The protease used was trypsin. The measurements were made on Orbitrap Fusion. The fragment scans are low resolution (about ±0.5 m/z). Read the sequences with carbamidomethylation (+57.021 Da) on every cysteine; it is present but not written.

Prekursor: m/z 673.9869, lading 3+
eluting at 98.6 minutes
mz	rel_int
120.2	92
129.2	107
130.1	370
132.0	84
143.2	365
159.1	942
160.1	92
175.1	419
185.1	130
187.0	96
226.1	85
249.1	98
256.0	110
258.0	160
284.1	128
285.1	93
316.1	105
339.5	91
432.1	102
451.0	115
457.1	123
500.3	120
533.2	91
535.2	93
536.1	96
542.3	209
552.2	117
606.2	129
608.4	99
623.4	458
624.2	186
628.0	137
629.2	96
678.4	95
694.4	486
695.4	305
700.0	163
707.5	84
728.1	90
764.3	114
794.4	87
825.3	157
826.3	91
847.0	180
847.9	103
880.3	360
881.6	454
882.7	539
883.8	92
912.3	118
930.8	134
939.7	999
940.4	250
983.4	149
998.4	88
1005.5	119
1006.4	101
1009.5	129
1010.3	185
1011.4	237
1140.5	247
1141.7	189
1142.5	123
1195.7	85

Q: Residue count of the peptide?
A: It contains 17 residues.

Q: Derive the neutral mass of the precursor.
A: By the relation M = (m/z − 1.00728) × 3, M is 2018.939 Da.

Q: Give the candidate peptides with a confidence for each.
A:
* AADAGRPWWEWAATFER (0.99)

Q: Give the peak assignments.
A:
  939.7 y15^2
  159.1 immonium W
  694.4 y6
  623.4 y5
  881.6 y14^2
  175.1 y1
  143.2 b2
  880.3 y7
  1140.5 b10
  1011.4 b9
  542.3 b6
  1141.7 b10 isotope
  624.2 y5 isotope
  258.0 b3
  825.3 b8
  606.2 y5-NH3
  1009.5 y8
  552.2 y4
  535.2 y4-NH3
  120.2 immonium F
  826.3 b8 isotope
  1195.7 y9
  226.1 y3^2

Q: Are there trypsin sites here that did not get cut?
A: It has none.

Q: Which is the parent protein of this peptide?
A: Cysteine--tRNA ligase (cysS, A0R558), residues 92 to 108.

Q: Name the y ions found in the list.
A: y1, y3, y4, y5, y6, y7, y8, y9, y14 and y15.

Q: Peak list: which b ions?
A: b2, b3, b6, b8, b9 and b10.